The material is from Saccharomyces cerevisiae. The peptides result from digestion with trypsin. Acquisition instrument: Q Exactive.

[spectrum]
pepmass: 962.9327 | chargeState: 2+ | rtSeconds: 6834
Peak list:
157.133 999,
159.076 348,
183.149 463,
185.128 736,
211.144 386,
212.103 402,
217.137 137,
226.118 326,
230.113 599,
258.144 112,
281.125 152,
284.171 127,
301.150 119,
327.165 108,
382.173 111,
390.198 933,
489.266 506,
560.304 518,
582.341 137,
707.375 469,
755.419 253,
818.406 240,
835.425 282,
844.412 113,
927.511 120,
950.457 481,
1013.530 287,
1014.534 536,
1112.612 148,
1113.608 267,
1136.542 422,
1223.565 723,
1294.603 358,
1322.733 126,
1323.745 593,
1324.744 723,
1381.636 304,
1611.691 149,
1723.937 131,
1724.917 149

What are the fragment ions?
390.20 → y3
489.27 → y4
560.30 → y5
707.38 → y6
835.43 → y7
950.46 → y8
1136.54 → y9
1223.57 → y10
1294.60 → y11
1381.64 → y12
1611.69 → y14
185.13 → b2
258.14 → y2-H2O
818.41 → y7-NH3
157.13 → a2
159.08 → int(SA)

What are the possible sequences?
ALEDDSASWDQFAVNEK, probability 99%

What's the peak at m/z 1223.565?
m/z 1223.565 is due to y10, that is, the last 10 residues (SWDQFAVNEK), charge 1+.

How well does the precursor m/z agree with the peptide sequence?
Theoretical m/z = 962.9316, thus error = +1.1 ppm.

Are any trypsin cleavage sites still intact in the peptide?
Zero missed sites.